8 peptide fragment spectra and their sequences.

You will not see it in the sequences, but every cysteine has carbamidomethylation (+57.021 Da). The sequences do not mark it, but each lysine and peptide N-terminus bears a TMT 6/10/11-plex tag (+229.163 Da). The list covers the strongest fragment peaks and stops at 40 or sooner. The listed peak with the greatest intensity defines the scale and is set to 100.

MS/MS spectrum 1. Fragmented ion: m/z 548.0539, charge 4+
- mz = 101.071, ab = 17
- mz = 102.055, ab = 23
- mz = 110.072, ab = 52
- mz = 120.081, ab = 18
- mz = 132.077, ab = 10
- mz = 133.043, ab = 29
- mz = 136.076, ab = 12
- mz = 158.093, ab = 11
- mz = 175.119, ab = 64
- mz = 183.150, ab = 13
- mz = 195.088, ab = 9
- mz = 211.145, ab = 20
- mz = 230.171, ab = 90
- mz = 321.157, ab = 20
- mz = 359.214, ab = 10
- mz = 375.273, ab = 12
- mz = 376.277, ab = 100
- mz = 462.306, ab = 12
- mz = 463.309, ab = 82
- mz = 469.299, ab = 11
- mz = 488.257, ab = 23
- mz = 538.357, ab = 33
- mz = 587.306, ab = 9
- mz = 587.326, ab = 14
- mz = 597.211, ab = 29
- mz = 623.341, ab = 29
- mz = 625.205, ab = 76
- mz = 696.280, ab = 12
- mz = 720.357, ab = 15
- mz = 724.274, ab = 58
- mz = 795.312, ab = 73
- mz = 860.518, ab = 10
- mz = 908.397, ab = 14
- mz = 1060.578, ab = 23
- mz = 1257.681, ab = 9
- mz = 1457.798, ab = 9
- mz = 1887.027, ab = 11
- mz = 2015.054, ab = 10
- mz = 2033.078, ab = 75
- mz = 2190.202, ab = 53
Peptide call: EEVQSLREEAEKQR - 90%
Explained intensity: 24%; Species: Homo sapiens; Observed mass: 2188.186 Da; Order taken from the database: Q4-E9, A10-K12
Ions assigned:
- mz = 101.071, ab = 17, id = immonium Q
- mz = 102.055, ab = 23, id = immonium E
- mz = 110.072, ab = 52, id = none
- mz = 120.081, ab = 18, id = none
- mz = 132.077, ab = 10, id = none
- mz = 133.043, ab = 29, id = none
- mz = 136.076, ab = 12, id = none
- mz = 158.093, ab = 11, id = y(1)-NH3
- mz = 175.119, ab = 64, id = y(1)
- mz = 183.150, ab = 13, id = none
- mz = 195.088, ab = 9, id = none
- mz = 211.145, ab = 20, id = none
- mz = 230.171, ab = 90, id = intact tag
- mz = 321.157, ab = 20, id = none
- mz = 359.214, ab = 10, id = b(1)
- mz = 375.273, ab = 12, id = none
- mz = 376.277, ab = 100, id = none
- mz = 462.306, ab = 12, id = none
- mz = 463.309, ab = 82, id = none
- mz = 469.299, ab = 11, id = none
- mz = 488.257, ab = 23, id = b(2)
- mz = 538.357, ab = 33, id = none
- mz = 587.306, ab = 9, id = none
- mz = 587.326, ab = 14, id = b(3)
- mz = 597.211, ab = 29, id = none
- mz = 623.341, ab = 29, id = none
- mz = 625.205, ab = 76, id = none
- mz = 696.280, ab = 12, id = none
- mz = 720.357, ab = 15, id = none
- mz = 724.274, ab = 58, id = none
- mz = 795.312, ab = 73, id = none
- mz = 860.518, ab = 10, id = y(5)
- mz = 908.397, ab = 14, id = none
- mz = 1060.578, ab = 23, id = none
- mz = 1257.681, ab = 9, id = y(8)-NH3
- mz = 1457.798, ab = 9, id = y(10)-NH3
- mz = 1887.027, ab = 11, id = b(12)
- mz = 2015.054, ab = 10, id = none
- mz = 2033.078, ab = 75, id = none
- mz = 2190.202, ab = 53, id = none

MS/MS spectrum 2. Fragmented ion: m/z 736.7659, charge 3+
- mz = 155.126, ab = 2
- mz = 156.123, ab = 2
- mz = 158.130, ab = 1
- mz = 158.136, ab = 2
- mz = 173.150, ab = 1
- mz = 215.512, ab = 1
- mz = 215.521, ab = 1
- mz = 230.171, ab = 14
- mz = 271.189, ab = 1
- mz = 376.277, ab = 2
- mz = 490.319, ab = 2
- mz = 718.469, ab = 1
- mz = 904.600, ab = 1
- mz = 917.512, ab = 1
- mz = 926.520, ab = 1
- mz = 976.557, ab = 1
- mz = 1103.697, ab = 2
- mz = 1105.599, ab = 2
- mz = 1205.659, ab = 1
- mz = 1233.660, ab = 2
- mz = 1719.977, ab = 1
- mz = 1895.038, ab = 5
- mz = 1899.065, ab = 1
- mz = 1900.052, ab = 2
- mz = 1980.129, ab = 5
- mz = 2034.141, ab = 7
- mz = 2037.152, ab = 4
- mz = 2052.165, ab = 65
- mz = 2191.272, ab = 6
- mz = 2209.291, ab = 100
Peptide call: MKEEEQAGKNK - 90%
Explained intensity: 12%; Species: Homo sapiens; Observed mass: 2207.276 Da; Order taken from the database: M1-K2, G8-K9
Ions assigned:
- mz = 155.126, ab = 2, id = none
- mz = 156.123, ab = 2, id = none
- mz = 158.130, ab = 1, id = none
- mz = 158.136, ab = 2, id = none
- mz = 173.150, ab = 1, id = none
- mz = 215.512, ab = 1, id = none
- mz = 215.521, ab = 1, id = none
- mz = 230.171, ab = 14, id = intact tag
- mz = 271.189, ab = 1, id = none
- mz = 376.277, ab = 2, id = y(1)
- mz = 490.319, ab = 2, id = y(2)
- mz = 718.469, ab = 1, id = b(2)
- mz = 904.600, ab = 1, id = y(4)
- mz = 917.512, ab = 1, id = none
- mz = 926.520, ab = 1, id = none
- mz = 976.557, ab = 1, id = b(4)
- mz = 1103.697, ab = 2, id = y(6)
- mz = 1105.599, ab = 2, id = b(5)
- mz = 1205.659, ab = 1, id = a(6)
- mz = 1233.660, ab = 2, id = b(6)
- mz = 1719.977, ab = 1, id = none
- mz = 1895.038, ab = 5, id = none
- mz = 1899.065, ab = 1, id = none
- mz = 1900.052, ab = 2, id = none
- mz = 1980.129, ab = 5, id = none
- mz = 2034.141, ab = 7, id = none
- mz = 2037.152, ab = 4, id = none
- mz = 2052.165, ab = 65, id = none
- mz = 2191.272, ab = 6, id = none
- mz = 2209.291, ab = 100, id = none

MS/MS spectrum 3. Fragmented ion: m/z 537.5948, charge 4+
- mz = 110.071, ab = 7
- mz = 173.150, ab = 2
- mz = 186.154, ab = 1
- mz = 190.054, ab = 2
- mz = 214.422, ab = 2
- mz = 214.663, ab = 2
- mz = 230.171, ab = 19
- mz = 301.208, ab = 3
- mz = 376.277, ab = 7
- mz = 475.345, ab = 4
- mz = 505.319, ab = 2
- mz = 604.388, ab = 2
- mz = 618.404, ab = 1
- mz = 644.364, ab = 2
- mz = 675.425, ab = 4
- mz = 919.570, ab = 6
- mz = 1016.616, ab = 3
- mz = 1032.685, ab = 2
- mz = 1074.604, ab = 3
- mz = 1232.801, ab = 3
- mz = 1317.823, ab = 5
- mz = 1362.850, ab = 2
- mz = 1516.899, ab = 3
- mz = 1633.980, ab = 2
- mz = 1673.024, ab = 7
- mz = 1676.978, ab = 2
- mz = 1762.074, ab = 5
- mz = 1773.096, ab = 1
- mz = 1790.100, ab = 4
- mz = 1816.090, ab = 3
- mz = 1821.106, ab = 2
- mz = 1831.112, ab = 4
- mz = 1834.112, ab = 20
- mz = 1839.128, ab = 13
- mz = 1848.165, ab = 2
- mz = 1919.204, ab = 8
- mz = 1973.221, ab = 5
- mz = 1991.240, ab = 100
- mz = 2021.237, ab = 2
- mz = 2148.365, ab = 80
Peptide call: AQKETVKAEVK - 90%
Explained intensity: 16%; Species: Homo sapiens; Observed mass: 2146.350 Da; Order taken from the database: Q2-E4
Ions assigned:
- mz = 110.071, ab = 7, id = none
- mz = 173.150, ab = 2, id = none
- mz = 186.154, ab = 1, id = none
- mz = 190.054, ab = 2, id = none
- mz = 214.422, ab = 2, id = none
- mz = 214.663, ab = 2, id = none
- mz = 230.171, ab = 19, id = intact tag
- mz = 301.208, ab = 3, id = b(1)
- mz = 376.277, ab = 7, id = y(1)
- mz = 475.345, ab = 4, id = y(2)
- mz = 505.319, ab = 2, id = none
- mz = 604.388, ab = 2, id = y(3)
- mz = 618.404, ab = 1, id = none
- mz = 644.364, ab = 2, id = none
- mz = 675.425, ab = 4, id = y(4)
- mz = 919.570, ab = 6, id = none
- mz = 1016.616, ab = 3, id = b(5)
- mz = 1032.685, ab = 2, id = y(5)
- mz = 1074.604, ab = 3, id = none
- mz = 1232.801, ab = 3, id = y(7)
- mz = 1317.823, ab = 5, id = none
- mz = 1362.850, ab = 2, id = none
- mz = 1516.899, ab = 3, id = none
- mz = 1633.980, ab = 2, id = none
- mz = 1673.024, ab = 7, id = b(9)
- mz = 1676.978, ab = 2, id = none
- mz = 1762.074, ab = 5, id = none
- mz = 1773.096, ab = 1, id = none
- mz = 1790.100, ab = 4, id = none
- mz = 1816.090, ab = 3, id = none
- mz = 1821.106, ab = 2, id = none
- mz = 1831.112, ab = 4, id = none
- mz = 1834.112, ab = 20, id = none
- mz = 1839.128, ab = 13, id = none
- mz = 1848.165, ab = 2, id = none
- mz = 1919.204, ab = 8, id = none
- mz = 1973.221, ab = 5, id = none
- mz = 1991.240, ab = 100, id = none
- mz = 2021.237, ab = 2, id = none
- mz = 2148.365, ab = 80, id = none

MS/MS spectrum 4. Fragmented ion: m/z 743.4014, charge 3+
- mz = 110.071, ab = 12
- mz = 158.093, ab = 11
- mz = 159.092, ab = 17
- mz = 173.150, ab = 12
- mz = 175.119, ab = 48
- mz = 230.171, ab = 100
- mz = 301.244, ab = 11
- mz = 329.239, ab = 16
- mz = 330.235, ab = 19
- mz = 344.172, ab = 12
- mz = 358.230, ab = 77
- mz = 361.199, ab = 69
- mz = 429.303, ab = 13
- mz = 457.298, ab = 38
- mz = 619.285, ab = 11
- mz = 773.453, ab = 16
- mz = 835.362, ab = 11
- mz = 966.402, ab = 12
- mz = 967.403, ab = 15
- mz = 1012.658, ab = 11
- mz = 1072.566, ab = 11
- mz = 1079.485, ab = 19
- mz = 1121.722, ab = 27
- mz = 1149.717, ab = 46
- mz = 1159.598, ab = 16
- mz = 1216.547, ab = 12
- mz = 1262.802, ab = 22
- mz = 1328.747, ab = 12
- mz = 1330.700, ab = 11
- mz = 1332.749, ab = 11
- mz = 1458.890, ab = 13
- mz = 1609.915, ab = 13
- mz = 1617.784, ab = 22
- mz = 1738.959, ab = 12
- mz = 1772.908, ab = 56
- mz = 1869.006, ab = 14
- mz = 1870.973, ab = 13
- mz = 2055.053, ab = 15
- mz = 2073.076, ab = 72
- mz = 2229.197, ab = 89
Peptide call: QVPKTHLMSEEEWR - 99%
Explained intensity: 60%; Species: Homo sapiens; Observed mass: 2227.182 Da; Order taken from the database: P3-T5, S9-E10
Ions assigned:
- mz = 110.071, ab = 12, id = immonium H
- mz = 158.093, ab = 11, id = y(1)-NH3
- mz = 159.092, ab = 17, id = immonium W
- mz = 173.150, ab = 12, id = none
- mz = 175.119, ab = 48, id = y(1)
- mz = 230.171, ab = 100, id = intact tag
- mz = 301.244, ab = 11, id = none
- mz = 329.239, ab = 16, id = none
- mz = 330.235, ab = 19, id = a(1)
- mz = 344.172, ab = 12, id = y(2)-NH3
- mz = 358.230, ab = 77, id = b(1)
- mz = 361.199, ab = 69, id = y(2)
- mz = 429.303, ab = 13, id = a(2)
- mz = 457.298, ab = 38, id = b(2)
- mz = 619.285, ab = 11, id = y(4)
- mz = 773.453, ab = 16, id = none
- mz = 835.362, ab = 11, id = y(6)
- mz = 966.402, ab = 12, id = y(7)
- mz = 967.403, ab = 15, id = none
- mz = 1012.658, ab = 11, id = b(5)
- mz = 1072.566, ab = 11, id = none
- mz = 1079.485, ab = 19, id = y(8)
- mz = 1121.722, ab = 27, id = a(6)
- mz = 1149.717, ab = 46, id = b(6)
- mz = 1159.598, ab = 16, id = none
- mz = 1216.547, ab = 12, id = y(9)
- mz = 1262.802, ab = 22, id = b(7)
- mz = 1328.747, ab = 12, id = none
- mz = 1330.700, ab = 11, id = none
- mz = 1332.749, ab = 11, id = none
- mz = 1458.890, ab = 13, id = none
- mz = 1609.915, ab = 13, id = b(10)
- mz = 1617.784, ab = 22, id = none
- mz = 1738.959, ab = 12, id = b(11)
- mz = 1772.908, ab = 56, id = none
- mz = 1869.006, ab = 14, id = none
- mz = 1870.973, ab = 13, id = y(13)
- mz = 2055.053, ab = 15, id = none
- mz = 2073.076, ab = 72, id = none
- mz = 2229.197, ab = 89, id = none

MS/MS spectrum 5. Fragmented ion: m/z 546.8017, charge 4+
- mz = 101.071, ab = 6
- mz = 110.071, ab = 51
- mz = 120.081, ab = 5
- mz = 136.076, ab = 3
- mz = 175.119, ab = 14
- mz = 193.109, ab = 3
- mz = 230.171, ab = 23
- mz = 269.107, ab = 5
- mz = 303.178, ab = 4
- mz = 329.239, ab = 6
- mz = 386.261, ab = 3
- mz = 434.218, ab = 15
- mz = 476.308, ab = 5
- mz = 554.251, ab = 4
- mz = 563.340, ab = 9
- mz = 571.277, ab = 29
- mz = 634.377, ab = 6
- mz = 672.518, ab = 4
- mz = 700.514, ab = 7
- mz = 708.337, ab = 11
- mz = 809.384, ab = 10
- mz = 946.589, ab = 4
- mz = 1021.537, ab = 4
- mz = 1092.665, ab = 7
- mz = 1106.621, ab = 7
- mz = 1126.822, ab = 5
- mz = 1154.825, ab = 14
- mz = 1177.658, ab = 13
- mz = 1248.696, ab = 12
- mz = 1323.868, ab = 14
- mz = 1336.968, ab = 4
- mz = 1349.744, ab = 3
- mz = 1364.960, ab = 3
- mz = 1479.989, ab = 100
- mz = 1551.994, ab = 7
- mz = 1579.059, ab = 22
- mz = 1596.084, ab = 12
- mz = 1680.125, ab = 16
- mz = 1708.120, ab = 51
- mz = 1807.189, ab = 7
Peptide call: VFSANSTAACTELAKR - 99%
Explained intensity: 20%; Species: Homo sapiens; Observed mass: 2183.178 Da; Order taken from the database: N5-S6, T11-K15
Ions assigned:
- mz = 101.071, ab = 6, id = none
- mz = 110.071, ab = 51, id = none
- mz = 120.081, ab = 5, id = immonium F
- mz = 136.076, ab = 3, id = none
- mz = 175.119, ab = 14, id = y(1)
- mz = 193.109, ab = 3, id = none
- mz = 230.171, ab = 23, id = intact tag
- mz = 269.107, ab = 5, id = none
- mz = 303.178, ab = 4, id = none
- mz = 329.239, ab = 6, id = b(1)
- mz = 386.261, ab = 3, id = none
- mz = 434.218, ab = 15, id = none
- mz = 476.308, ab = 5, id = b(2)
- mz = 554.251, ab = 4, id = none
- mz = 563.340, ab = 9, id = b(3)
- mz = 571.277, ab = 29, id = none
- mz = 634.377, ab = 6, id = b(4)
- mz = 672.518, ab = 4, id = none
- mz = 700.514, ab = 7, id = none
- mz = 708.337, ab = 11, id = none
- mz = 809.384, ab = 10, id = none
- mz = 946.589, ab = 4, id = y(6)
- mz = 1021.537, ab = 4, id = none
- mz = 1092.665, ab = 7, id = none
- mz = 1106.621, ab = 7, id = y(7)
- mz = 1126.822, ab = 5, id = none
- mz = 1154.825, ab = 14, id = none
- mz = 1177.658, ab = 13, id = y(8)
- mz = 1248.696, ab = 12, id = y(9)
- mz = 1323.868, ab = 14, id = none
- mz = 1336.968, ab = 4, id = none
- mz = 1349.744, ab = 3, id = y(10)
- mz = 1364.960, ab = 3, id = none
- mz = 1479.989, ab = 100, id = none
- mz = 1551.994, ab = 7, id = none
- mz = 1579.059, ab = 22, id = none
- mz = 1596.084, ab = 12, id = none
- mz = 1680.125, ab = 16, id = none
- mz = 1708.120, ab = 51, id = none
- mz = 1807.189, ab = 7, id = none

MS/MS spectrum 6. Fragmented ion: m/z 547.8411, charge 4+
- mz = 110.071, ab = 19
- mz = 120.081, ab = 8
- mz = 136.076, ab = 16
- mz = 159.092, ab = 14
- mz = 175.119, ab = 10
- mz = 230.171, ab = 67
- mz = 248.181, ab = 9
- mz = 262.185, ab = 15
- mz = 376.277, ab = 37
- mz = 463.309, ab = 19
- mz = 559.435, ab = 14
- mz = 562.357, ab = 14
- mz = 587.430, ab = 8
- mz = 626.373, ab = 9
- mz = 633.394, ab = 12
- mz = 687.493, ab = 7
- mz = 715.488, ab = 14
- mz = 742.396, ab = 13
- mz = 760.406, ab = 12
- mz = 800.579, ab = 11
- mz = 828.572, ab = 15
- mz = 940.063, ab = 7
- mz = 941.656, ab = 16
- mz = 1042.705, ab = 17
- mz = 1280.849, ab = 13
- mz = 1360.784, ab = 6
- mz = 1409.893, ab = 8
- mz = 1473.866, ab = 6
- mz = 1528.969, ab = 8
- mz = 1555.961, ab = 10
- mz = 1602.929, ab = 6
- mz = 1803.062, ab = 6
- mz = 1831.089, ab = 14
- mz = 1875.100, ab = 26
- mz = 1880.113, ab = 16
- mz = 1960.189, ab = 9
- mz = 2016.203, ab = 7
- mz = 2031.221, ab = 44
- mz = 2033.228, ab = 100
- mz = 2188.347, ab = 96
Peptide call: KQLITVREEAWK - 99%
Explained intensity: 51%; Species: Homo sapiens; Observed mass: 2187.335 Da; Order taken from the database: V6-E9
Ions assigned:
- mz = 110.071, ab = 19, id = none
- mz = 120.081, ab = 8, id = none
- mz = 136.076, ab = 16, id = none
- mz = 159.092, ab = 14, id = immonium W
- mz = 175.119, ab = 10, id = none
- mz = 230.171, ab = 67, id = intact tag
- mz = 248.181, ab = 9, id = none
- mz = 262.185, ab = 15, id = none
- mz = 376.277, ab = 37, id = y(1)
- mz = 463.309, ab = 19, id = none
- mz = 559.435, ab = 14, id = a(1)
- mz = 562.357, ab = 14, id = y(2)
- mz = 587.430, ab = 8, id = b(1)
- mz = 626.373, ab = 9, id = none
- mz = 633.394, ab = 12, id = y(3)
- mz = 687.493, ab = 7, id = a(2)
- mz = 715.488, ab = 14, id = b(2)
- mz = 742.396, ab = 13, id = none
- mz = 760.406, ab = 12, id = none
- mz = 800.579, ab = 11, id = a(3)
- mz = 828.572, ab = 15, id = b(3)
- mz = 940.063, ab = 7, id = none
- mz = 941.656, ab = 16, id = b(4)
- mz = 1042.705, ab = 17, id = b(5)
- mz = 1280.849, ab = 13, id = b(7)-NH3
- mz = 1360.784, ab = 6, id = y(9)
- mz = 1409.893, ab = 8, id = b(8)-NH3
- mz = 1473.866, ab = 6, id = y(10)
- mz = 1528.969, ab = 8, id = none
- mz = 1555.961, ab = 10, id = b(9)
- mz = 1602.929, ab = 6, id = none
- mz = 1803.062, ab = 6, id = none
- mz = 1831.089, ab = 14, id = none
- mz = 1875.100, ab = 26, id = none
- mz = 1880.113, ab = 16, id = none
- mz = 1960.189, ab = 9, id = none
- mz = 2016.203, ab = 7, id = none
- mz = 2031.221, ab = 44, id = none
- mz = 2033.228, ab = 100, id = none
- mz = 2188.347, ab = 96, id = prec

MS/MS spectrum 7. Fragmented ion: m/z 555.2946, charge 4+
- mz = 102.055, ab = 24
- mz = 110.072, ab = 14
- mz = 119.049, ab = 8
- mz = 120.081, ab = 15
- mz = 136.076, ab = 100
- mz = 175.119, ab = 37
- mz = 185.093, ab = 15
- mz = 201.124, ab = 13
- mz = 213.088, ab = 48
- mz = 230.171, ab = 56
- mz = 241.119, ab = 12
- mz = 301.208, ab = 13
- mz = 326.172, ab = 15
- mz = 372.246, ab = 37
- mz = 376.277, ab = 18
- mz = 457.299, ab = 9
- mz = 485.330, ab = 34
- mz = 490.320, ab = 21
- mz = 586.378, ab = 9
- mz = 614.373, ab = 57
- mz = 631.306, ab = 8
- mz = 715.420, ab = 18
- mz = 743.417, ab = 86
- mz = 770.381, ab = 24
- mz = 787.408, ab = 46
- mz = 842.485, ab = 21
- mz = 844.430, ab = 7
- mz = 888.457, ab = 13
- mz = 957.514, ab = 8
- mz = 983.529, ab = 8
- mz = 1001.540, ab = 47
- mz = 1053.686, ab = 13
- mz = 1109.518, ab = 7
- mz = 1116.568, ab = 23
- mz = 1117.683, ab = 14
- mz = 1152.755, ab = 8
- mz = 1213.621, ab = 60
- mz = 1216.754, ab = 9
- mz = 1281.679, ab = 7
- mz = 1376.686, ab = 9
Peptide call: AALEEVYPDLTPEETRR - 99%
Explained intensity: 81%; Species: Homo sapiens; Observed mass: 2217.149 Da; Order taken from the database: P12-R16
Ions assigned:
- mz = 102.055, ab = 24, id = immonium E
- mz = 110.072, ab = 14, id = none
- mz = 119.049, ab = 8, id = none
- mz = 120.081, ab = 15, id = none
- mz = 136.076, ab = 100, id = immonium Y
- mz = 175.119, ab = 37, id = y(1)
- mz = 185.093, ab = 15, id = int PD-CO
- mz = 201.124, ab = 13, id = none
- mz = 213.088, ab = 48, id = int PD
- mz = 230.171, ab = 56, id = intact tag
- mz = 241.119, ab = 12, id = none
- mz = 301.208, ab = 13, id = b(1)
- mz = 326.172, ab = 15, id = int PDL
- mz = 372.246, ab = 37, id = b(2)
- mz = 376.277, ab = 18, id = none
- mz = 457.299, ab = 9, id = none
- mz = 485.330, ab = 34, id = b(3)
- mz = 490.320, ab = 21, id = none
- mz = 586.378, ab = 9, id = a(4)
- mz = 614.373, ab = 57, id = b(4)
- mz = 631.306, ab = 8, id = none
- mz = 715.420, ab = 18, id = a(5)
- mz = 743.417, ab = 86, id = b(5)
- mz = 770.381, ab = 24, id = y(6)-NH3
- mz = 787.408, ab = 46, id = y(6)
- mz = 842.485, ab = 21, id = b(6)
- mz = 844.430, ab = 7, id = none
- mz = 888.457, ab = 13, id = y(7)
- mz = 957.514, ab = 8, id = none
- mz = 983.529, ab = 8, id = y(8)-H2O
- mz = 1001.540, ab = 47, id = y(8)
- mz = 1053.686, ab = 13, id = none
- mz = 1109.518, ab = 7, id = none
- mz = 1116.568, ab = 23, id = y(9)
- mz = 1117.683, ab = 14, id = none
- mz = 1152.755, ab = 8, id = none
- mz = 1213.621, ab = 60, id = y(10)
- mz = 1216.754, ab = 9, id = none
- mz = 1281.679, ab = 7, id = none
- mz = 1376.686, ab = 9, id = y(11)

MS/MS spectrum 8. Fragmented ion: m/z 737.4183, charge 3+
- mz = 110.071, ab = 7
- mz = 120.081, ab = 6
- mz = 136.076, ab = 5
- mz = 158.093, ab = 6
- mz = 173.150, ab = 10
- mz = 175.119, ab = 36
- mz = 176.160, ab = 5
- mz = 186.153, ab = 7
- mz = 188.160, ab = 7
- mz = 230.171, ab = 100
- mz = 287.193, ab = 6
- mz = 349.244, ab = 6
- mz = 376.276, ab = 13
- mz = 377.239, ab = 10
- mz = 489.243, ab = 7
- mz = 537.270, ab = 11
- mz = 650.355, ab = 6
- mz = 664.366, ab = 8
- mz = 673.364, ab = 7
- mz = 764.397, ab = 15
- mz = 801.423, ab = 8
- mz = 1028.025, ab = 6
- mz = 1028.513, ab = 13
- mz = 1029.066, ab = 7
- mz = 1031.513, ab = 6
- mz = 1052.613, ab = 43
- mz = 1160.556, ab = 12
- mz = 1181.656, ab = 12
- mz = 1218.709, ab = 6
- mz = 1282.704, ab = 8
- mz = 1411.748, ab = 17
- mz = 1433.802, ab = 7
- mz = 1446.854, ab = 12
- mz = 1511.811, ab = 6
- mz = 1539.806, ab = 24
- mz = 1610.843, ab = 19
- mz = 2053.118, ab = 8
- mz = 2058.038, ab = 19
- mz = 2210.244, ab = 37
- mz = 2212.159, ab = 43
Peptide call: FCLNPKTNLCQK - 99%
Explained intensity: 40%; Species: Homo sapiens; Observed mass: 2209.233 Da; Order taken from the database: P5-K6, T7-N8, C10-Q11
Ions assigned:
- mz = 110.071, ab = 7, id = none
- mz = 120.081, ab = 6, id = immonium F
- mz = 136.076, ab = 5, id = none
- mz = 158.093, ab = 6, id = none
- mz = 173.150, ab = 10, id = none
- mz = 175.119, ab = 36, id = none
- mz = 176.160, ab = 5, id = none
- mz = 186.153, ab = 7, id = none
- mz = 188.160, ab = 7, id = none
- mz = 230.171, ab = 100, id = intact tag
- mz = 287.193, ab = 6, id = none
- mz = 349.244, ab = 6, id = a(1)
- mz = 376.276, ab = 13, id = y(1)
- mz = 377.239, ab = 10, id = b(1)
- mz = 489.243, ab = 7, id = none
- mz = 537.270, ab = 11, id = b(2)
- mz = 650.355, ab = 6, id = b(3)
- mz = 664.366, ab = 8, id = y(3)
- mz = 673.364, ab = 7, id = none
- mz = 764.397, ab = 15, id = b(4)
- mz = 801.423, ab = 8, id = none
- mz = 1028.025, ab = 6, id = none
- mz = 1028.513, ab = 13, id = none
- mz = 1029.066, ab = 7, id = none
- mz = 1031.513, ab = 6, id = none
- mz = 1052.613, ab = 43, id = none
- mz = 1160.556, ab = 12, id = none
- mz = 1181.656, ab = 12, id = none
- mz = 1218.709, ab = 6, id = b(6)
- mz = 1282.704, ab = 8, id = none
- mz = 1411.748, ab = 17, id = none
- mz = 1433.802, ab = 7, id = b(8)
- mz = 1446.854, ab = 12, id = y(8)
- mz = 1511.811, ab = 6, id = none
- mz = 1539.806, ab = 24, id = none
- mz = 1610.843, ab = 19, id = none
- mz = 2053.118, ab = 8, id = none
- mz = 2058.038, ab = 19, id = none
- mz = 2210.244, ab = 37, id = prec
- mz = 2212.159, ab = 43, id = none

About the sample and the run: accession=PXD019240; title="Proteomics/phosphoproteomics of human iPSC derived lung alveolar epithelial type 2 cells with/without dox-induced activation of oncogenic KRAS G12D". Sample source (organism): Homo sapiens. Digestion of the proteins employed trypsin. The instrument was Q Exactive HF-X. Note that fragments of known charge are reported as if singly charged.